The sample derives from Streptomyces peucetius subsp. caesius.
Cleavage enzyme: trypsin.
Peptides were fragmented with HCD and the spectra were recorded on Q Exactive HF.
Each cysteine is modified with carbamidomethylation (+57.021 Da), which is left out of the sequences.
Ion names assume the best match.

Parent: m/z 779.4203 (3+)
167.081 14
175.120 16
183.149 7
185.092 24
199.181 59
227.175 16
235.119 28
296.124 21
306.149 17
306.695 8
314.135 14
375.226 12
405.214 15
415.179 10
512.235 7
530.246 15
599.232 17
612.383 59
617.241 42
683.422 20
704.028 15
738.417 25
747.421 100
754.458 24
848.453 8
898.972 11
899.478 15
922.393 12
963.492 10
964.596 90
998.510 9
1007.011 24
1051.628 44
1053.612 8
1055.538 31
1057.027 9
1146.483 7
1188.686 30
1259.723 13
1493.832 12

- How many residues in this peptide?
  Its length is 23 residues.

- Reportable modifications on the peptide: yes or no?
  No, nothing to report.

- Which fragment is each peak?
    175.12 y1
  612.38 y6
  306.70 y6++
  683.42 y7
  754.46 y8
  964.60 y10
  1051.63 y11
  1188.69 y12
  1259.72 y13
  1493.83 y15
  747.42 y15++
  848.45 y17++
  898.97 y18++
  963.49 y19++
  1007.01 y20++
  1055.54 y21++
  704.03 y21+++
  227.18 b2
  738.42 y15-H2O++
  199.18 a2
  167.08 internal-PS-H2O
  185.09 internal-PS
  235.12 internal-PH
  296.12 internal-PSE-H2O
  314.14 internal-PSE
  530.25 internal-PHAHS
  617.24 internal-PSETSD
  899.48 y18++ M+1

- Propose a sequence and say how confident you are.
  ILPSETSDPHAHSPLAAPGVALR - confident, 99%